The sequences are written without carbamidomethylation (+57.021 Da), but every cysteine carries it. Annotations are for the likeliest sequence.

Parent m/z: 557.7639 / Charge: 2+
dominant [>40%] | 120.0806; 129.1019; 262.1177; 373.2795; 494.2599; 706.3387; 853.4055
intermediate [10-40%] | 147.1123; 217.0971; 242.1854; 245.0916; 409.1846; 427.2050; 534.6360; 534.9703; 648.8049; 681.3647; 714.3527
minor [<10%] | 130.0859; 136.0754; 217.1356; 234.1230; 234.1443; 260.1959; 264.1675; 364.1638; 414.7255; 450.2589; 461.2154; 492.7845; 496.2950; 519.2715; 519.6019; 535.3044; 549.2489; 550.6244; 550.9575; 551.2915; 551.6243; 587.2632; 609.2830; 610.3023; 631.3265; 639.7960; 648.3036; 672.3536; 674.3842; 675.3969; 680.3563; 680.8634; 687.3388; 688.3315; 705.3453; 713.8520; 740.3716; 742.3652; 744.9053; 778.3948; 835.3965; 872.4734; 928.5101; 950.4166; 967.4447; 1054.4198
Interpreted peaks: 147.1123 [y1], 234.1443 [y2], 494.2599 [y4], 609.2830 [y5], 706.3387 [y6], 853.4055 [y7], 427.2050 [y7++], 967.4447 [y8], 262.1177 [b2], 409.1846 [b3], 129.1019 [y1-H2O], 130.0859 [y1-NH3], 688.3315 [y6-H2O], 835.3965 [y7-H2O], 245.0916 [b2-NH3], 234.1230 [a2], 549.2489 [precursor-NH3++], 120.0806 [immonium F], 136.0754 [immonium Y]
Proposed peptides: {"FNFPDPYSK": "99%"}
Formula: C54H71N11O15
Theoretical neutral mass: 1113.5131 Da
Mass error: +0.1 ppm
From protein: 4'-phosphopantetheine phosphatase (PANK4, Q9NVE7)
Protein's organism: Homo sapiens
Measured neutral mass: 1113.513 Da

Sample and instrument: Organism: Homo sapiens. Fragmentation was carried out by HCD.